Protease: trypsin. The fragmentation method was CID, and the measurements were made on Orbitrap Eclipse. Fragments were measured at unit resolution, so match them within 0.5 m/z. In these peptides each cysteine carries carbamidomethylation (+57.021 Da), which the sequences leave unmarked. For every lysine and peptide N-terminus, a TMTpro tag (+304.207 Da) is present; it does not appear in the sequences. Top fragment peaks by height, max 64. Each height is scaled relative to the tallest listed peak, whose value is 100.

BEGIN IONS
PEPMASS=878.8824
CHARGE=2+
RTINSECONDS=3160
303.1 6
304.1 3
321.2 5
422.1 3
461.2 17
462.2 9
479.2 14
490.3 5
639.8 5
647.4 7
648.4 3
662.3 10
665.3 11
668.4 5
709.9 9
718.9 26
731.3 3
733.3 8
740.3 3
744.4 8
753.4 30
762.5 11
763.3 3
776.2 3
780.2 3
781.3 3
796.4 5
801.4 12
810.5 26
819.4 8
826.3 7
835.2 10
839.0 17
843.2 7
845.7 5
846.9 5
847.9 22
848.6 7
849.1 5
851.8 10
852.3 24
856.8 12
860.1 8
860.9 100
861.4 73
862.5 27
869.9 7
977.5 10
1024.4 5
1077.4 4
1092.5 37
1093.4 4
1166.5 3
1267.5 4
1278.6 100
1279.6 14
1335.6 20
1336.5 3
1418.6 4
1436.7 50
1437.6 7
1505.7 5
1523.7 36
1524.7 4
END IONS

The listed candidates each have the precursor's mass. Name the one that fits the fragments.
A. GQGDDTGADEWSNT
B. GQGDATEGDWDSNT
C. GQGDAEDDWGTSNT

C = GQGDAEDDWGTSNT.

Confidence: very strong
Matched peaks:
y3-H2O	303.1
y3	321.2
y4	422.1
y5-H2O	461.2
y5	479.2
b2	490.3
y6-H2O	647.4
y6-H2O isotope	648.4
b4	662.3
y6	665.3
b5	733.3
y7	780.2
b6	862.5
prec-H2O++	869.9
b7	977.5
y9	1024.4
y10-H2O	1077.4
b8	1092.5
b8 isotope	1093.4
y12	1267.5
b9	1278.6
b9 isotope	1279.6
b10	1335.6
b10 isotope	1336.5
b11-H2O	1418.6
b11	1436.7
b11 isotope	1437.6
b12-H2O	1505.7
b12	1523.7
b12 isotope	1524.7